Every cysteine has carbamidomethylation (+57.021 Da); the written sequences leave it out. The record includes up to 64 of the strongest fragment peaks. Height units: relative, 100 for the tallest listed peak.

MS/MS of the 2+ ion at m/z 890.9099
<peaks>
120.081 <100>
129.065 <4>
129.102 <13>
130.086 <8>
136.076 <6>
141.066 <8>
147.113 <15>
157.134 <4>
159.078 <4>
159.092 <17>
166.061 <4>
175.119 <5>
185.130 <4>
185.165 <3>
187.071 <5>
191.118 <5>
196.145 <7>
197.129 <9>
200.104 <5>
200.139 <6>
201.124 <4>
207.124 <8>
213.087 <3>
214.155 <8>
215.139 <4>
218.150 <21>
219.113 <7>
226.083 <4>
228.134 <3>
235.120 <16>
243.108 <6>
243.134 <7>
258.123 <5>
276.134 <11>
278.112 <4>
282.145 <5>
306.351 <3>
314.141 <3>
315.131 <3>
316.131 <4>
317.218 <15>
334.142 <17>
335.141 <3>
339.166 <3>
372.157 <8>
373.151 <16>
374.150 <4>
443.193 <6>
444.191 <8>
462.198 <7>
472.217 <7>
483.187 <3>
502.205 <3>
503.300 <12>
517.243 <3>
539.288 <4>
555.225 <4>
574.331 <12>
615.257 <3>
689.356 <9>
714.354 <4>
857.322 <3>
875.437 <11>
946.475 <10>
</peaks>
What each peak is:
120.08,Imm-F
129.07,int. AG
129.10,y1-H2O+
130.09,y1-NH3+
147.11,y1+
159.08,a2+
159.09,Imm-W
187.07,b2+
191.12,int. FA-CO
200.10,int. QA
200.14,y2-H2O+
201.12,y2-NH3+
218.15,y2+
219.11,int. FA
243.11,int. NQ
258.12,int. AW
276.13,int. FAG
316.13,b3-H2O+
317.22,y3+
334.14,b3+
373.15,int. AWD
374.15,int. MNQ
444.19,b5-H2O+
462.20,b5+
472.22,int. DAWV
503.30,y4+
574.33,y5+
689.36,y6+
875.44,y7+
946.48,y8+
Top candidate: ADFAGMNQAWDAWVAK
Confidence: 0.99
Elemental formula: C81H113N21O23S
Calculated mass: 1779.8039 Da
Bond coverage: 11 of 15
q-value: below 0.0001
From protein: Endoribonuclease (PMI1162, B4EVU9)
Organism: Proteus mirabilis
Stretches of unproven order: A1-D2, A4-G5, M6-Q8

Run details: The study covers Candida albicans and Proteus mirabilis HI4320. Sample details: strain: HI4320; medium: KBM cell culture medium; treatment: none (unconditioned medium); time: 5 h. The proteins were cleaved with trypsin. Instrument: Q Exactive HF.